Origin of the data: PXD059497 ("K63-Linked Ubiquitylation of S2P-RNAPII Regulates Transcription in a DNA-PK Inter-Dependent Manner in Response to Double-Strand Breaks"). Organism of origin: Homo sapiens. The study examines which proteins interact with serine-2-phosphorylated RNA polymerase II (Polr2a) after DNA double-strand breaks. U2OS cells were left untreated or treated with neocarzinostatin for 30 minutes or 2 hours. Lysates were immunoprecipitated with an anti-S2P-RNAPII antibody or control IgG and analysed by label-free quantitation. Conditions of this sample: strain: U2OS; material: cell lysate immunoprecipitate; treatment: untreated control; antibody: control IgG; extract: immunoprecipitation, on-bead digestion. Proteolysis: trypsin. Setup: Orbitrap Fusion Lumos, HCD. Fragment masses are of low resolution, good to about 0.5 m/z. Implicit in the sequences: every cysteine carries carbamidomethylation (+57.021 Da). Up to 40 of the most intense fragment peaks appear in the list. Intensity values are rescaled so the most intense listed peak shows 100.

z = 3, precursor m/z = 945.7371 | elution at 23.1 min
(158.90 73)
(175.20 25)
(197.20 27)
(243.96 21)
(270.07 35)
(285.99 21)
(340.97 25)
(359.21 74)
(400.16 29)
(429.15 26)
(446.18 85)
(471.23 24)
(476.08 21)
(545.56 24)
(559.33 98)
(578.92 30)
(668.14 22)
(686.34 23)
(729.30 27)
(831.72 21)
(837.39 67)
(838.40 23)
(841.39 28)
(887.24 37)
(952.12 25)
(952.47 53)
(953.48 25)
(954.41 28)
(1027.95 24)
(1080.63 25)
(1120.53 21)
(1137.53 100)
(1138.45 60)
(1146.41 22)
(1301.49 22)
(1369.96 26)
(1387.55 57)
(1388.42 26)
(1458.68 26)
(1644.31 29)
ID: WSDSSKQDDSPSGASYGQDYDLSPSR
Certainty: 90%
Also possible: -
Elemental formula: C118H171N33O49
Calculated monoisotopic mass: 2834.1903 Da
Explained intensity: 56%
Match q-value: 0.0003
Species: Homo sapiens
Precursor neutral mass: 2834.189 Da
Peaks accounted for:
mz,ion
175.20,y1
359.21,y3
429.15,y4-NH3
446.18,y4
476.08,b4
559.33,y5
837.39,y7
838.40,y7+i
952.47,y8
953.48,y8+i
1080.63,y9
1120.53,y10-NH3
1137.53,y10
1138.45,y10+i
1387.55,y12
1388.42,y12+i
1458.68,y13